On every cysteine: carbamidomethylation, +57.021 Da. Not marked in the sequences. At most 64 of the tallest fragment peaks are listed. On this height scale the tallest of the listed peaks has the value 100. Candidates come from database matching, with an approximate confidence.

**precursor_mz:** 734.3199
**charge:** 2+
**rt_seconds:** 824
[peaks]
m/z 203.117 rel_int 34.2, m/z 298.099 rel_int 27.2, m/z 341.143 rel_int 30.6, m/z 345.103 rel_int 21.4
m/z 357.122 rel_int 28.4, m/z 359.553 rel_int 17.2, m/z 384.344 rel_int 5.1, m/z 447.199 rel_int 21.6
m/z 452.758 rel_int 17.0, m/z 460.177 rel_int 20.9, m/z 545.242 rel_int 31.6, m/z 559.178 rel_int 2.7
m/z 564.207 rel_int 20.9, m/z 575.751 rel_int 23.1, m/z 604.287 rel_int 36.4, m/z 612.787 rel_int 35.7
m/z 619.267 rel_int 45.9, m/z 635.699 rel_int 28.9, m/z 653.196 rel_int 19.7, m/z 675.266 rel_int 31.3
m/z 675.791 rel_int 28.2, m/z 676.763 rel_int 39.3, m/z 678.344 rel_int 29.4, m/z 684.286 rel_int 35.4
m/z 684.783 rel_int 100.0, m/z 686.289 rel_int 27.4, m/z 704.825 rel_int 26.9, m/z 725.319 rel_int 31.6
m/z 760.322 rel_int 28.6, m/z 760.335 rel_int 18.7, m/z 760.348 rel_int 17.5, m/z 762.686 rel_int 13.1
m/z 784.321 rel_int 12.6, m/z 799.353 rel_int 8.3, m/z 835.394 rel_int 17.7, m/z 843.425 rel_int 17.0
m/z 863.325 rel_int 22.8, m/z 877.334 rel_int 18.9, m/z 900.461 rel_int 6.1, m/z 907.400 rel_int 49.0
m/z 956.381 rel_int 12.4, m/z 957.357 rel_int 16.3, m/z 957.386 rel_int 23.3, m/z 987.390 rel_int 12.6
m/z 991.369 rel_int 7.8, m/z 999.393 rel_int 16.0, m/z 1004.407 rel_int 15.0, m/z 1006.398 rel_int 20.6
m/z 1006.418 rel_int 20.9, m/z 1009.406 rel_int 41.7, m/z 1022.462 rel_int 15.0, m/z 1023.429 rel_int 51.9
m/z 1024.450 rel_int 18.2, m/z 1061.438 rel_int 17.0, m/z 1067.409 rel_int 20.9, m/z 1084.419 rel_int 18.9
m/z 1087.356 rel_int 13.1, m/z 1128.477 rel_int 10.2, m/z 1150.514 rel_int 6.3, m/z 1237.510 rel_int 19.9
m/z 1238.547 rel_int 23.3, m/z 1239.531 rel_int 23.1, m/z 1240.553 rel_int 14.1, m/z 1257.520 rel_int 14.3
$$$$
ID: VMSQN(+0.98)FTNCHTK
ID confidence: fair, 65%
Runners-up: VMSQ(+0.98)NFTNCHTK, speculative, 35%
These differ only in where the modification sits.
Source protein: Ras GTPase-activating protein-binding protein 1 (G3BP1, Q13283)
Taxon: Homo sapiens
Observed mass: 1466.625 Da
Fragment annotation (top candidate):
203.117 a2+
545.242 y4+
575.751 y9++
619.267 y10++
675.791 y11-H2O++
684.783 y11++
725.319 precursor-H2O++
760.335 y6+
907.400 y7+
1004.407 y8-H2O+
1150.514 y9+
1237.510 y10+

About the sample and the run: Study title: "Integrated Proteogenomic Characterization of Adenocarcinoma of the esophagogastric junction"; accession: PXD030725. The sample was taken from Homo sapiens. The sample: material: esophagogastric junction tissue. The enzyme used for digestion was trypsin. Measurements were performed with autoflex as the instrument.